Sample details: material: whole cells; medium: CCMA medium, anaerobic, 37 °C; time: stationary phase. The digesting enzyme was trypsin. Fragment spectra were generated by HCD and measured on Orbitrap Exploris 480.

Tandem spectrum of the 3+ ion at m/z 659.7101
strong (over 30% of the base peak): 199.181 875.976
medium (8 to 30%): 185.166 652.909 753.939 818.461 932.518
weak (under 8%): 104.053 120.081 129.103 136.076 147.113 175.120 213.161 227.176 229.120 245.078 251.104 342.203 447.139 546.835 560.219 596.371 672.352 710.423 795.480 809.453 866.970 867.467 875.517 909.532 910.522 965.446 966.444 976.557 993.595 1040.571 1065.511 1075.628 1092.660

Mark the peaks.
875.976 is y15^2, 199.181 is a2, 818.461 is y14^2, 753.939 is y13^2, 932.518 is y16^2, 652.909 is y11^2, 185.166 is int(LV-CO), 227.176 is b2, 710.423 is y12^2, 867.467 is y15-NH3^2, 175.120 is y1, 866.970 is y15-H2O^2, 596.371 is y10^2, 809.453 is y14-H2O^2, 342.203 is b3, 136.076 is immonium Y, 976.557 is y8-NH3, 213.161 is int(LV), 546.835 is y9^2, 1075.628 is y9-NH3, 245.078 is int(DE), 447.139 is int(DESD), 993.595 is y8, 229.120 is int(ID), 1092.660 is y9, 875.517 is y7-NH3

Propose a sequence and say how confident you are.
{"LIDESDLVVTTYALLRR": "99%"}

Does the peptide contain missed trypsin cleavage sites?
1 skipped, after R16.